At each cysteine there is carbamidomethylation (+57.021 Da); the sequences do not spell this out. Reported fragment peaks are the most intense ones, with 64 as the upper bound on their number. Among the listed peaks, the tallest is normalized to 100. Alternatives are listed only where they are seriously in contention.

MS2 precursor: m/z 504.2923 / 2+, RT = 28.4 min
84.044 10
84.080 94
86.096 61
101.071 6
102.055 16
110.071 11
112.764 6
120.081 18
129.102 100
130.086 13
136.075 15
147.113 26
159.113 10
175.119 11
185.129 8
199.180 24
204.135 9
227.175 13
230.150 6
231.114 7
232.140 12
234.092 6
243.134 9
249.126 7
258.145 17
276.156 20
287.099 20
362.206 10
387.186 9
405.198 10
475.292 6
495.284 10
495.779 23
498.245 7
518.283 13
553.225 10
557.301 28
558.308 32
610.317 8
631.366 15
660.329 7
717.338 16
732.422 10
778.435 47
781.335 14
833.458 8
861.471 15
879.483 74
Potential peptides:
1. KTFLLEEK [0.99]
Molecular formula: C47H78N10O14 | Theoretical neutral mass: 1006.5699 Da | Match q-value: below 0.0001 | From protein: Protein kinase domain-containing protein (TGME49_321650, S8F8L2) | Order taken from the database: none
Ion assignments: 84.044 = imm. E-18; 84.080 = imm. K-17; 86.096 = imm. L/I; 102.055 = imm. E; 120.081 = imm. F; 129.102 = y1-18; 130.086 = y1-17; 147.113 = y1; 199.180 = int LL-28; 227.175 = int LL; 230.150 = b2; 243.134 = int LE; 258.145 = y2-18; 276.156 = y2; 362.206 = int TFL; 387.186 = y3-18; 405.198 = y3; 475.292 = int TFLL; 495.284 = parent-18^2; 495.779 = parent-17^2; 518.283 = y4; 631.366 = y5; 732.422 = b6; 778.435 = y6; 861.471 = b7; 879.483 = y7

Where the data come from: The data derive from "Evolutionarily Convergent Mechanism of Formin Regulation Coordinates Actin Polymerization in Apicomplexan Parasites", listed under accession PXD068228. The analysed material came from Toxoplasma gondii ME49. Sample conditions: strain: ME49; extract: in-gel tryptic digest. Digestion enzyme: trypsin. The experiment used Orbitrap Eclipse as its mass spectrometer.